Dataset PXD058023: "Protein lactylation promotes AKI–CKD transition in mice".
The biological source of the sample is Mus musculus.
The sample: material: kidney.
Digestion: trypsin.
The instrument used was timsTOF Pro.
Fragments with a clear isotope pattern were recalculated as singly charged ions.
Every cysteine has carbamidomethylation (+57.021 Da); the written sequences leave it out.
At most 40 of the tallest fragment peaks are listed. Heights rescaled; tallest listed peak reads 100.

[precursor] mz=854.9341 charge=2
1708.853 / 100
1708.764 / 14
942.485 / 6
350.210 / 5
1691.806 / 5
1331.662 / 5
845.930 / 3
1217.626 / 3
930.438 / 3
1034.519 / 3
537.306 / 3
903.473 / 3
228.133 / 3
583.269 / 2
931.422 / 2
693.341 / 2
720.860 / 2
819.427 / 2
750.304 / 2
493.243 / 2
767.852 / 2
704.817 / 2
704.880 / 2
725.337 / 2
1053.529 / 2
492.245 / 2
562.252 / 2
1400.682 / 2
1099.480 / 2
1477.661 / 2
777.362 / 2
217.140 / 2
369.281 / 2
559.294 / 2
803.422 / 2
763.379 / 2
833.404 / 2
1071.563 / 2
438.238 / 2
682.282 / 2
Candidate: K[+86.0368]YNFQYELVQYK
Reliability: good, 90%
Not ruled out: none
Modified residues: hydroxyisobutyrylation on K1; Molecular formula: C82H117N17O23; Precursor mass error: +1.7 ppm; Cleavages seen: 6 of 11; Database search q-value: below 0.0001; Source protein: UDP-glucose:glycoprotein glucosyltransferase 1 (Uggt1, Q6P5E4); Residues: 1309-1320; Order not shown by the fragments: K1-Y2, F4-Q5, E7-L8, Q10-K12
Annotated peaks: 350.21 -> a2 | 438.24 -> y3 | 492.25 -> b3 | 537.31 -> y4 | 845.93 -> precursor-H2O 2+ | 930.44 -> b6 | 942.49 -> y7 | 1053.53 -> y8-NH3 | 1217.63 -> y9 | 1331.66 -> y10 | 1708.85 -> precursor